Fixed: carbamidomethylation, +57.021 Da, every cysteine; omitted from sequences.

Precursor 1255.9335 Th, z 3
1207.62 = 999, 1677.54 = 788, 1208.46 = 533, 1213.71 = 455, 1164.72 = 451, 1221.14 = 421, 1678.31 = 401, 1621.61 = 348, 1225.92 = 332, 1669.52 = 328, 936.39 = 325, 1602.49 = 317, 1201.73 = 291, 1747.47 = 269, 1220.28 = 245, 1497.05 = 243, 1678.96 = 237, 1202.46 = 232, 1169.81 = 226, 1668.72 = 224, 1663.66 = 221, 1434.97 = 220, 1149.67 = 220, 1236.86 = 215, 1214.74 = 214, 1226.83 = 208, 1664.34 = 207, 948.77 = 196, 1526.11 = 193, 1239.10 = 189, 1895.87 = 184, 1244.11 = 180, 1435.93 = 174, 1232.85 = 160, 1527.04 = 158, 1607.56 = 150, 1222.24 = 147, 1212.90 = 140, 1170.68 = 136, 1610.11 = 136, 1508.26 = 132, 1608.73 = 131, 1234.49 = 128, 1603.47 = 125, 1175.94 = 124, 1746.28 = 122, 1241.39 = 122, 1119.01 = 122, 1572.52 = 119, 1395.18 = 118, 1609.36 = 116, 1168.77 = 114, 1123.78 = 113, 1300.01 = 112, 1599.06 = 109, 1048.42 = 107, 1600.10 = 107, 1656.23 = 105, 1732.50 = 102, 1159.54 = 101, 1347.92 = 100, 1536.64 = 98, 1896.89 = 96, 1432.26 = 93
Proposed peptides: {"CCTKPESERMPCTE[Methyl]DYLSLILNRLCVLHEK": "15%", "CCTKPESERMPCTED[Methyl]YLSLILNRLCVLHEK": "10%"}
The peaks do not settle the modification site.
Precursor neutral mass: 3764.779 Da
Assigned peaks, taking the likeliest candidate:
1168.77: y9
936.39: y15++
1244.11: y20++
1536.64: b12
1895.87: b15 +TE[Methyl]D
948.77: b15++
1434.97: b23++
1677.54: b27++
1746.28: b28++ +H
1207.62: b29+++ +E
1896.89: b15 13C

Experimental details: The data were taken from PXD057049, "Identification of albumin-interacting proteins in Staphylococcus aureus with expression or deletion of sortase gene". The analysed material came from Staphylococcus aureus. Conditions of this sample: genotype: srtA deletion; treatment: albumin bait; extract: albumin pull-down. The peptides come from proteins digested with trypsin. Instrument = LTQ Orbitrap Elite; fragmentation = CID. Low-resolution MS/MS; allow 0.5 m/z on fragment masses.